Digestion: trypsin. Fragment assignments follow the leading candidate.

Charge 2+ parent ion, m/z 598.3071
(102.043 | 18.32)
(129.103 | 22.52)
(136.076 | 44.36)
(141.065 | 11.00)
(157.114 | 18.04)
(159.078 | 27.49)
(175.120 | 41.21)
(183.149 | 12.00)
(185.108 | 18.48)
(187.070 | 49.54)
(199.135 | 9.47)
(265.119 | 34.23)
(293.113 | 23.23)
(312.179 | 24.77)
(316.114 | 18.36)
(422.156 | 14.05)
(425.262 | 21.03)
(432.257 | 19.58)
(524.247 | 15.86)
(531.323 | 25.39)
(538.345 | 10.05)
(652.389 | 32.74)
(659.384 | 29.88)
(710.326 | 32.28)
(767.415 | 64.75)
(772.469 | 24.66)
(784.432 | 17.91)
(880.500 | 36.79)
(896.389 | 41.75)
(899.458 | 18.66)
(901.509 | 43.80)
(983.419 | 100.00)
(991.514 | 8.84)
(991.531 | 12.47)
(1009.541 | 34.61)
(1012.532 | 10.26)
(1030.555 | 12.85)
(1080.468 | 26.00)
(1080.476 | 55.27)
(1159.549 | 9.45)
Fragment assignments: 159.078 (a2), 175.120 (y1), 187.070 (b2), 312.179 (y2), 316.114 (b3), 425.262 (y3), 538.345 (y4), 652.389 (y5), 767.415 (y6), 880.500 (y7), 991.531 (y8-H2O), 1009.541 (y8)
Leading candidate: GEELDNLIHR
ID confidence: almost certain
Formula: C50H82N16O18; Bond coverage: 8 of 9
Probably mixed in: YEELQVTVGR (2+, m/z 597.31): 293.113 (b2), 422.156 (b3), 432.257 (y4), 531.323 (y5), 659.384 (y6), 772.469 (y7), 901.509 (y8), 1030.555 (y9)